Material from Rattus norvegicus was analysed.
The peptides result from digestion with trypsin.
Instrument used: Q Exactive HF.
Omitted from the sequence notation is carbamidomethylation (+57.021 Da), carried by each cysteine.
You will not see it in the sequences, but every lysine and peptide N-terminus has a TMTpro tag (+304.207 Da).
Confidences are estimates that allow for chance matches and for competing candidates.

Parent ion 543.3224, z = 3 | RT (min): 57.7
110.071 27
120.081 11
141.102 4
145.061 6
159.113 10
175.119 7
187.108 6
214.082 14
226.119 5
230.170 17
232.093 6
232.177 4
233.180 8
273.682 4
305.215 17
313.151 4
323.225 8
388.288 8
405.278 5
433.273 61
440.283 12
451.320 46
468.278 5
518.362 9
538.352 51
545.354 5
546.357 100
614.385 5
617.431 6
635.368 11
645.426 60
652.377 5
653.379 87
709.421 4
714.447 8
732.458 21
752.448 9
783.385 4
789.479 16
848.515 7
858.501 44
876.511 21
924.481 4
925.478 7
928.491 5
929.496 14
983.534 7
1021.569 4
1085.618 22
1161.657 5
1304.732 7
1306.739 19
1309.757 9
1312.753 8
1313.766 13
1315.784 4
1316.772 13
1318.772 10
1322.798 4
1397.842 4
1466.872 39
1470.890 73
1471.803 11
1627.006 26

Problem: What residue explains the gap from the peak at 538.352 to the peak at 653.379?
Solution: Gap of 115.027 observed, consistent with residue mass 115.027 for asparagine (N) with deamidation.

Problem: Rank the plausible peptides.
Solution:
- QLVSGSVN[Deamidated]SK (0.99)

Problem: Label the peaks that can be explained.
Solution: {"451.320": "y1 +K", "538.352": "y2 +S", "653.379": "y3 +N[Deamidated]", "752.448": "y4 +V", "983.534": "y7 +SGS", "433.273": "b1 +Q", "546.357": "b2 +L", "645.426": "b3 +V", "732.458": "b4 +S", "789.479": "b5 +G", "876.511": "b6 +S", "635.368": "y3-H2O", "714.447": "b4-H2O", "858.501": "b6-H2O", "405.278": "a1", "518.362": "a2", "617.431": "a3", "848.515": "a6", "145.061": "int(SG)", "159.113": "int(VS-CO)", "187.108": "int(VS)", "214.082": "int(SGS-H2O)", "232.093": "int(SGS)", "305.215": "tag ion"}

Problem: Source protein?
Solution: CDC42 effector protein (Rho GTPase binding) 4 (Predicted), isoform CRA_a (Cdc42ep4, A0A8I5Y758), residues 6 to 15.

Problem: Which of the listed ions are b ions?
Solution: b1, b2, b3, b4, b5 and b6.